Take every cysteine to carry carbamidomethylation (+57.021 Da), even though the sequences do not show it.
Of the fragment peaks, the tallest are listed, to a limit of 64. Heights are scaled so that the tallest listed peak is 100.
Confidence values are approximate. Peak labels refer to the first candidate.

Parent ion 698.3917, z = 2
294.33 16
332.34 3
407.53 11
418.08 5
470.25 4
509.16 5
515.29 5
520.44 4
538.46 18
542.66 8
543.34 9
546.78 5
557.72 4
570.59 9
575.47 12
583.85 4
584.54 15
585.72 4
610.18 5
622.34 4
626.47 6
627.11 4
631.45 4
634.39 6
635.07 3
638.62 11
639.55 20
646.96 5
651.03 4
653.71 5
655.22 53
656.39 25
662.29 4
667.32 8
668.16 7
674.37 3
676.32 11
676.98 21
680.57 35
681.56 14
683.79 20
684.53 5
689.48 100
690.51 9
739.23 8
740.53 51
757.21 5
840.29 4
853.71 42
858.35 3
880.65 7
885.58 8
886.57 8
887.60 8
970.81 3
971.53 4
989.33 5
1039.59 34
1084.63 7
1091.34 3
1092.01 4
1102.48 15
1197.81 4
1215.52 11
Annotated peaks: y2 at 294.33, y3 at 407.53, y4 at 538.46, y5 at 639.55, y6 at 740.53, y7 at 853.71, y8 at 1039.59, y9^2+ at 584.54, b4 at 543.34, b7 at 858.35, b9 at 1102.48, b10 at 1215.52, y9-H2O^2+ at 575.47, b8-H2O at 971.53, b9-H2O at 1084.63, b10-H2O at 1197.81, a4 at 515.29, p-H2O^2+ at 689.48
Peptide: LDQWLTTMLLR(+6.02) [99%]
Mods: a heavy SILAC label on R11 | Mass error: +0.1 ppm | Cleavages seen: 9 of 10

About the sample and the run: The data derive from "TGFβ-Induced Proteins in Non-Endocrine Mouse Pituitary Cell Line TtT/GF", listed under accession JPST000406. Species: Mus musculus. Proteins were subjected to digestion with trypsin. Analysis was carried out on LTQ Orbitrap. Low-resolution MS/MS; allow 0.5 m/z on fragment masses.